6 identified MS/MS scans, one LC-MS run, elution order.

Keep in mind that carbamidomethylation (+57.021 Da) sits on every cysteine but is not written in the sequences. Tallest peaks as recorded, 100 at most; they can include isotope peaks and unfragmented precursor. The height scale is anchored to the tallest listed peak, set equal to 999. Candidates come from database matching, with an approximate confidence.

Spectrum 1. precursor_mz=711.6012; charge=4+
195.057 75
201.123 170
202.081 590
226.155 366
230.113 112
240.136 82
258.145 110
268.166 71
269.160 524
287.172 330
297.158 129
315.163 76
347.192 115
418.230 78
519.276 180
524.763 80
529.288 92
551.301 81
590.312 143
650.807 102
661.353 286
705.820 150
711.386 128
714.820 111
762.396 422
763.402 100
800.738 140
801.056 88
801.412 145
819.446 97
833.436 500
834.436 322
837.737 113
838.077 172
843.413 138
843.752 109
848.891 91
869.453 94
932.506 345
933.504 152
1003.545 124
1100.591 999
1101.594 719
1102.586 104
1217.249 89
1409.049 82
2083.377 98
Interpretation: GGSLESDGCPKEPAKTQPAVATAATAAEK at M+1, fairly confident
Fragment ions: 201.123 (int. SL), 202.081 (b3), 226.155 (int. PK), 230.113 (int. TQ), 258.145 (y2-H2O), 268.166 (int. PAV), 287.172 (a4), 297.158 (b4-H2O), 315.163 (b4), 347.192 (y3), 418.230 (y4), 519.276 (y5), 590.312 (y6), 661.353 (y7), 762.396 (y8), 763.402 (y8 isotope), 833.436 (y9), 834.436 (y9 isotope), 843.413 (y25³⁺), 843.752 (y25³⁺ isotope), 869.453 (y18-NH3²⁺), 932.506 (y10), 933.504 (y10 isotope), 1003.545 (y11), 1100.591 (y12), 1101.594 (y12 isotope)

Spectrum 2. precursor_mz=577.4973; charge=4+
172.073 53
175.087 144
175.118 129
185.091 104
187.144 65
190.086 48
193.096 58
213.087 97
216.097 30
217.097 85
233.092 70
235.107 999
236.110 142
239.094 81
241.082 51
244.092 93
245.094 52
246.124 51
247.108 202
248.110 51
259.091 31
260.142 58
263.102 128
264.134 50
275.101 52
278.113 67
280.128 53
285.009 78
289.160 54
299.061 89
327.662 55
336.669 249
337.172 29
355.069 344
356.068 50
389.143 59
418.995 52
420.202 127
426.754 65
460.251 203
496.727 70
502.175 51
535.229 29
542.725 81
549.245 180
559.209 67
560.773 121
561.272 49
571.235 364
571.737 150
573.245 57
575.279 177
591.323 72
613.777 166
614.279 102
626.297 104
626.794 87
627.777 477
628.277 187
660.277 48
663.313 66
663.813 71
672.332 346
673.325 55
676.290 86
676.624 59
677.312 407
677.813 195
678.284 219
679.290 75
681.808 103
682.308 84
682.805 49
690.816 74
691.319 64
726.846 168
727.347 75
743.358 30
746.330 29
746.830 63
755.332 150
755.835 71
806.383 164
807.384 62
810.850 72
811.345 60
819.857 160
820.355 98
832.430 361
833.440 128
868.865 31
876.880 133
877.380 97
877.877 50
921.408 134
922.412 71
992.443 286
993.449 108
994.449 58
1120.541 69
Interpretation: DFQYNEEEMKADKEEMNR at M+1, fairly confident
Fragment ions: 175.118 (y1), 235.107 (a2), 236.110 (a2 isotope), 263.102 (b2), 289.160 (y2), 420.202 (y3), 496.727 (y8²⁺), 502.175 (int. NEEE), 549.245 (y4), 560.773 (y9²⁺), 561.272 (y9²⁺ isotope), 626.297 (y10²⁺), 626.794 (y10²⁺ isotope), 660.277 (y5-H2O), 678.284 (y5), 679.290 (y5 isotope), 681.808 (y11-H2O²⁺), 682.308 (y11-H2O²⁺ isotope), 682.805 (y11-H2O²⁺ 2nd isotope), 690.816 (y11²⁺), 691.319 (y11²⁺ isotope), 746.330 (y12-H2O²⁺), 746.830 (y12-NH3²⁺), 755.332 (y12²⁺), 755.835 (y12²⁺ isotope), 806.383 (y6), 807.384 (y6 isotope), 810.850 (y13-H2O²⁺), 811.345 (y13-H2O²⁺ isotope), 819.857 (y13²⁺), 820.355 (y13²⁺ isotope), 876.880 (y14²⁺), 877.380 (y14²⁺ isotope), 877.877 (y14²⁺ 2nd isotope), 921.408 (y7), 922.412 (y7 isotope), 992.443 (y8), 993.449 (y8 isotope), 994.449 (y8 2nd isotope), 1120.541 (y9)
Further peaks fit a co-eluting peptide: SGYHQSASEHGLVVIAPDTSPR [z=4] - 460.251 (y4), 573.245 (b5), 575.279 (y5), 672.332 (y6)

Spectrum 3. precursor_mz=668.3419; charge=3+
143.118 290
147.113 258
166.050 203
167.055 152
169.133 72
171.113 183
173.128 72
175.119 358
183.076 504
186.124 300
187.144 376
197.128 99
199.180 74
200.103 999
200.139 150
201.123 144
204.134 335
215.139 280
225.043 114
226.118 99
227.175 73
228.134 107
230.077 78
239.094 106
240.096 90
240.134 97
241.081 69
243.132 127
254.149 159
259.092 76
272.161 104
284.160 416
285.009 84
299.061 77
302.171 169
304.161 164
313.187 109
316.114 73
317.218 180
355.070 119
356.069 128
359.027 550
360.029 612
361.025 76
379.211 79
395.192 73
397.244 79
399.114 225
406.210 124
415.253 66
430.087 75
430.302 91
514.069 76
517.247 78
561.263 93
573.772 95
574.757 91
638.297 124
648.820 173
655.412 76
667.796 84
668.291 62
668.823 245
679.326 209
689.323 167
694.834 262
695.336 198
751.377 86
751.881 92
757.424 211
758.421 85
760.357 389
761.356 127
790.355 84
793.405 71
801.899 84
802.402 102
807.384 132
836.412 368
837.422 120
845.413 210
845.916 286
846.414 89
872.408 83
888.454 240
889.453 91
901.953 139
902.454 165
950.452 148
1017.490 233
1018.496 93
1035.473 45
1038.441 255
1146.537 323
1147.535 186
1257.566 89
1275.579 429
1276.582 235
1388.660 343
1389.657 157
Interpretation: AQLSTILEEEKAQQEER at M+1, fairly confident
Fragment ions: 175.119 (y1), 183.076 (b2-NH3), 200.103 (b2), 284.160 (int. LST-H2O), 302.171 (int. LST), 304.161 (y2), 313.187 (b3), 415.253 (int. LSTI), 561.263 (y4), 573.772 (y9²⁺), 638.297 (y10²⁺), 689.323 (y5), 694.834 (y11²⁺), 695.336 (y11²⁺ isotope), 751.377 (y12²⁺), 751.881 (y12²⁺ isotope), 760.357 (y6), 761.356 (y6 isotope), 801.899 (y13²⁺), 802.402 (y13²⁺ isotope), 836.412 (y14-H2O²⁺), 845.413 (y14²⁺), 845.916 (y14²⁺ isotope), 846.414 (y14²⁺ 2nd isotope), 888.454 (y7), 889.453 (y7 isotope), 901.953 (y15²⁺), 902.454 (y15²⁺ isotope), 1017.490 (y8), 1018.496 (y8 isotope), 1146.537 (y9), 1147.535 (y9 isotope), 1257.566 (y10-H2O), 1275.579 (y10), 1276.582 (y10 isotope), 1388.660 (y11), 1389.657 (y11 isotope)

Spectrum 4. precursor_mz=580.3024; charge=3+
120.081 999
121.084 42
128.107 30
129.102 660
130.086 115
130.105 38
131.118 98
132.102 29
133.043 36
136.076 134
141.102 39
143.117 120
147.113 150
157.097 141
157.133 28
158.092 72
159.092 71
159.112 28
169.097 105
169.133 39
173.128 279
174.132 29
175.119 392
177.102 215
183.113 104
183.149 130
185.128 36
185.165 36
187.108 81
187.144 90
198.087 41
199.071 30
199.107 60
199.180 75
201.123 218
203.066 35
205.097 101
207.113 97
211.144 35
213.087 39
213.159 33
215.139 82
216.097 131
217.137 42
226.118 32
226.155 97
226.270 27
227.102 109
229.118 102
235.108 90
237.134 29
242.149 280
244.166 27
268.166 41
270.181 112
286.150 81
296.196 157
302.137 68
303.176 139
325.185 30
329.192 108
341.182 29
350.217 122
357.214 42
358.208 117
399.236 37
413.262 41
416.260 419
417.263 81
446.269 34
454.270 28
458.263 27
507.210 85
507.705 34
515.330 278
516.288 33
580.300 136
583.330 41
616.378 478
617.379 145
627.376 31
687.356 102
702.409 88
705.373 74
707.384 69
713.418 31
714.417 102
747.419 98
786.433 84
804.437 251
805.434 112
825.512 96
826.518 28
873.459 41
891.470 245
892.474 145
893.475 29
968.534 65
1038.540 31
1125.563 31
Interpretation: GVLQSQSFSGMTVLQR at M+1, fairly confident
Fragment ions: 120.081 (F immonium), 121.084 (F immonium isotope), 129.102 (a2), 130.105 (a2 isotope), 157.097 (b2), 158.092 (y1-NH3), 173.128 (int. TV-CO), 174.132 (int. TV-CO isotope), 175.119 (y1), 183.113 (int. TV-H2O), 185.165 (int. VL-CO), 198.087 (int. QS-H2O), 201.123 (int. TV), 207.113 (int. SF-CO), 213.159 (int. VL), 216.097 (int. QS), 235.108 (int. SF), 242.149 (int. LQ), 270.181 (b3), 286.150 (y2-NH3), 303.176 (y2), 399.236 (y3-NH3), 416.260 (y3), 417.263 (y3 isotope), 515.330 (y4), 616.378 (y5), 617.379 (y5 isotope), 747.419 (y6), 786.433 (y7-H2O), 804.437 (y7), 805.434 (y7 isotope), 873.459 (y8-H2O), 891.470 (y8), 892.474 (y8 isotope), 893.475 (y8 2nd isotope), 1038.540 (y9), 1125.563 (y10)

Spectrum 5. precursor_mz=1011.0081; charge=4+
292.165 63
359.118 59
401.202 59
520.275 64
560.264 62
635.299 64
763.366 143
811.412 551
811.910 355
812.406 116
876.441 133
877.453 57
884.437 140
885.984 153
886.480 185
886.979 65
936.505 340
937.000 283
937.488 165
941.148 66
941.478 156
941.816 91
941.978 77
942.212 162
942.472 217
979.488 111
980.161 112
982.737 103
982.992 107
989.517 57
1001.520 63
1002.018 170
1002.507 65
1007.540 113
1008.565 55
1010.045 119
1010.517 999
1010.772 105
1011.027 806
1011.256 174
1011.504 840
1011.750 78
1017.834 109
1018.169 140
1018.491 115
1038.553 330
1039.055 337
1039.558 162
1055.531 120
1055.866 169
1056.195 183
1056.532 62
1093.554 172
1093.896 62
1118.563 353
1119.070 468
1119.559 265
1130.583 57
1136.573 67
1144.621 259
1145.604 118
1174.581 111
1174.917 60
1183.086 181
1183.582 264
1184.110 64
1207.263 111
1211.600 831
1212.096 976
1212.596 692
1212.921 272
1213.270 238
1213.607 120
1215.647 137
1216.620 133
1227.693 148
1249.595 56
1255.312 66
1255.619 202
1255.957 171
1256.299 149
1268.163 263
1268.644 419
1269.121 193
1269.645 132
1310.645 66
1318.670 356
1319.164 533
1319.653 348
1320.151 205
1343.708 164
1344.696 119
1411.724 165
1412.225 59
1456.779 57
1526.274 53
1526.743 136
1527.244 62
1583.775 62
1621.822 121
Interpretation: LYKDDQLLDDGKTLGECGFTSQTARPQAPATVGLAFR at M+1, fairly confident
Fragment ions: 292.165 (int. YK), 359.118 (int. DDQ), 401.202 (int. TLGE), 520.275 (b4), 635.299 (b5), 763.366 (b6), 876.441 (b7), 885.984 (y17²⁺), 886.480 (y17²⁺ isotope), 886.979 (y17²⁺ 2nd isotope), 936.505 (y18²⁺), 937.000 (y18²⁺ isotope), 941.148 (y27³⁺), 941.478 (y27³⁺ isotope), 941.816 (y27³⁺ 2nd isotope), 979.488 (y28³⁺), 989.517 (b8), 1001.520 (y19-NH3²⁺), 1002.018 (y19-NH3²⁺ isotope), 1017.834 (y29³⁺), 1018.169 (y29³⁺ isotope), 1038.553 (y20²⁺), 1039.055 (y20²⁺ isotope), 1039.558 (y20²⁺ 2nd isotope), 1055.531 (y30³⁺), 1055.866 (y30³⁺ isotope), 1056.195 (y30³⁺ 2nd isotope), 1056.532 (y30³⁺ 3rd isotope), 1118.563 (y21²⁺), 1119.070 (y21²⁺ isotope), 1174.581 (y22-NH3²⁺), 1183.086 (y22²⁺), 1183.582 (y22²⁺ isotope), 1211.600 (y23²⁺), 1212.096 (y23²⁺ isotope), 1212.596 (y23²⁺ 2nd isotope), 1216.620 (b34³⁺), 1227.693 (y12), 1255.312 (y35³⁺), 1268.163 (y24²⁺), 1318.670 (y25²⁺), 1319.164 (y25²⁺ isotope), 1526.274 (y29²⁺)

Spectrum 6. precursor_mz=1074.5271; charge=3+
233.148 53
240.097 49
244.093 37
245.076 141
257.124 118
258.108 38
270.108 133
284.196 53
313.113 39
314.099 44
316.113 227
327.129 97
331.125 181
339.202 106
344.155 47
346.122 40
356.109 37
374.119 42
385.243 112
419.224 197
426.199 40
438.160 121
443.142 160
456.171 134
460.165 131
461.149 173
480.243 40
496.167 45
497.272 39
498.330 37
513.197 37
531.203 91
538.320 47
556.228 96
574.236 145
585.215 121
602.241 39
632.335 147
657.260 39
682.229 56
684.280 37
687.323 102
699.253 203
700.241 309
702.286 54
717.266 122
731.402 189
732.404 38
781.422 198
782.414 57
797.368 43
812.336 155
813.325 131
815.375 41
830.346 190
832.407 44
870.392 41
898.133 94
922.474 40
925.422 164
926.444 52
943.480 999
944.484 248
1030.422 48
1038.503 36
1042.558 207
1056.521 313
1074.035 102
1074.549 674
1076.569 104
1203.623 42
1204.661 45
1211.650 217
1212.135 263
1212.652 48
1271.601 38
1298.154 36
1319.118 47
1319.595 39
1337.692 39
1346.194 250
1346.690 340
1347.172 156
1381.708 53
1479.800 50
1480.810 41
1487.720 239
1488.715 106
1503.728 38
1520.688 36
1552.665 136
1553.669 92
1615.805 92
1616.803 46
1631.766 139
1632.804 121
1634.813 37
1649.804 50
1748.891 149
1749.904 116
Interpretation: SQDEAPGDPIQQLNLKGCEVVPDVNVSGQK, fairly confident
Fragment ions: 270.108 (int. PGD), 313.113 (b3-H2O), 314.099 (b3-NH3), 316.113 (int. DEA), 331.125 (b3), 339.202 (int. PIQ), 419.224 (y4), 426.199 (int. PDVN), 443.142 (b4-NH3), 460.165 (b4), 480.243 (int. PGDPI), 513.197 (b5-H2O), 531.203 (b5), 632.335 (y6), 731.402 (y7), 732.404 (y7 isotope), 926.444 (y9-NH3), 943.480 (y9), 944.484 (y9 isotope), 1042.558 (y10), 1211.650 (y22²⁺), 1337.692 (y25-NH3²⁺), 1346.194 (y25²⁺), 1346.690 (y25²⁺ isotope), 1381.708 (y26²⁺), 1487.720 (y14), 1488.715 (y14 isotope), 1503.728 (y28²⁺), 1615.805 (y15), 1616.803 (y15 isotope)

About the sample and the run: The origin of the sample is Homo sapiens. The sample: clinical group: rheumatoid arthritis; material: CD4+ T cells; treatment: tocilizumab; time: 4 months; method: LC-MS/MS Q Exactive. The proteins were cleaved with trypsin. Frag. method: HCD.